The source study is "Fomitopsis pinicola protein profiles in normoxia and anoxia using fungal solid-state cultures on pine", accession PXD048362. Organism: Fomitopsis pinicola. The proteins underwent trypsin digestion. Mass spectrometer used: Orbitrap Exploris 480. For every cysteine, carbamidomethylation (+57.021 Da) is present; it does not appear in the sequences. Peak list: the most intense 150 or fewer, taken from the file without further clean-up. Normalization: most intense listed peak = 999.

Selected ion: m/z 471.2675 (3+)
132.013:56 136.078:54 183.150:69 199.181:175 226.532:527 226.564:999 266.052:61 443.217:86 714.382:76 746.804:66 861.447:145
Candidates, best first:
- ILNPLFSIAHMR (prob. 0.90)
Mods: none | Chemical formula: C65H106N18O15S | Monoisotopic mass: 1410.7806 Da | Precursor error: +0.1 ppm | Share of listed intensity explained: 21% | Bond coverage: 3 of 11 | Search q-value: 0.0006 | Protein: Cytochrome P450 (FOMPIDRAFT_38782, S8EK59) | Location: 133-144 | Stretches of unproven order: I1-L5, S7-A9, H10-R12
Fragment annotation: a2 (199.18), y3 (443.22), y6 (714.38), y7 (861.45)